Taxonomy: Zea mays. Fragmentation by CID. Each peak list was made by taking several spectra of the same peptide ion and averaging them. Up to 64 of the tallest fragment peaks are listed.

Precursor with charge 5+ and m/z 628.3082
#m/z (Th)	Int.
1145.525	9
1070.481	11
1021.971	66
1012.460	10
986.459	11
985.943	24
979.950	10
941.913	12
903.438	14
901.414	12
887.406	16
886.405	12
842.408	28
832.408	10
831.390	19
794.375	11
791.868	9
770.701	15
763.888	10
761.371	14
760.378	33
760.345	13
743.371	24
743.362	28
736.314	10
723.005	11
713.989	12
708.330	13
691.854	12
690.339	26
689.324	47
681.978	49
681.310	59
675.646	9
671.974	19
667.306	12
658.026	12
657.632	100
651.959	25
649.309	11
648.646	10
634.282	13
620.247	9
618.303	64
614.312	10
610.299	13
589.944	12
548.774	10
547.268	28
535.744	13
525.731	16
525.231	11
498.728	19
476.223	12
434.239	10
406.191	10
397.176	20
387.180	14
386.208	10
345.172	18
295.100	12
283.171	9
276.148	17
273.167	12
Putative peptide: KEEEKKEEEDKPAAEEAAPPAAAAAAAEEK
Est. probability: 90%
PTMs: none
Theoretical neutral mass: 3136.5048 Da
Order taken from the database: K1-E3, E4-E7, E8-A17, P19-A21, A27-E28, E29-K30
Peaks accounted for: 276.148: y2+, 345.172: y7++, 387.180: b3+, 476.223: y4+, 547.268: y5+, 548.774: y12++, 618.303: y6+, 657.632: b17+++, 681.310: b18+++, 689.324: y7+, 690.339: y7+ isotope, 743.362: y8-NH3+, 760.378: y8+, 761.371: y8+ isotope, 831.390: y9+, 901.414: b7+, 941.913: b16-NH3++, 985.943: b17++, 986.459: b17++ isotope, 1012.460: b8-H2O+, 1145.525: b21-NH3++